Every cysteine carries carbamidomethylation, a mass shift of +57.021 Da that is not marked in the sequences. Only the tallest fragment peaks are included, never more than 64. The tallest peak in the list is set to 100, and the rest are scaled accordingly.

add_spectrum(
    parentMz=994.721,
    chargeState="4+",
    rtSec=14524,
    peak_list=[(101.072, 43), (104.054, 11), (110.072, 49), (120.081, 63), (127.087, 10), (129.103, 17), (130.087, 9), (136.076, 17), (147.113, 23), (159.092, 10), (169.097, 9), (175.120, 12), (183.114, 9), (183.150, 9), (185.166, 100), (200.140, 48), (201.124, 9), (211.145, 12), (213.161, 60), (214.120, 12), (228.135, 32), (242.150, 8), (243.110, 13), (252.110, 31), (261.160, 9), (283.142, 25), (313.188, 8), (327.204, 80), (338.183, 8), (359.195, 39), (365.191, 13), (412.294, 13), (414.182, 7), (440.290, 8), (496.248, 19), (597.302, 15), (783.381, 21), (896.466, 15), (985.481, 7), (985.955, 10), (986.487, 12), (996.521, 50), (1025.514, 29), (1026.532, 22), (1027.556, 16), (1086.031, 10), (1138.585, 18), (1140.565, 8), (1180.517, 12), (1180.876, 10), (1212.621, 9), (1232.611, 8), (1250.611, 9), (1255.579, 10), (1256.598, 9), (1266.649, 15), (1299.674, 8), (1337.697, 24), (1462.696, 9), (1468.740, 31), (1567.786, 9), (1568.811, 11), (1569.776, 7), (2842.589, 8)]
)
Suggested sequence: LVNLGCAMGHPSFVM[+15.9949]SNSFTNQVMAQIELWTHPDK [45%] / LVNLGCAM[+15.9949]GHPSFVMSNSFTNQVMAQIELWTHPDK [40%]
Protein: Adenosylhomocysteinase (AHCY, P23526)
Position in protein: 344-378
Organism: Homo sapiens
Observed mass: 3974.855 Da
Matched peaks for the leading candidate: 101.072 (immonium Q); 104.054 (immonium M); 110.072 (immonium H); 120.081 (immonium F); 129.103 (y1-H2O); 130.087 (y1-NH3); 147.113 (y1); 159.092 (immonium W); 185.166 (a2); 200.140 (int. NL-CO); 213.161 (b2); 214.120 (int. VN); 228.135 (int. NL); 242.150 (int. QI); 243.110 (int. NQ); 313.188 (int. AQI); 327.204 (b3); 359.195 (y3); 412.294 (a4); 440.290 (b4); 496.248 (y4); 597.302 (y5); 783.381 (y6); 896.466 (y7); 1025.514 (y8); 1138.585 (y9); 1266.649 (y10); 1337.697 (y11); 1468.740 (y12); 1567.786 (y13)

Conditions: The sample was prepared from Homo sapiens. Experimental condition: material: cells; extract: HLA class I bound peptides (immunoprecipitation); fraction: SCX fraction 3. Fragmentation was carried out by HCD.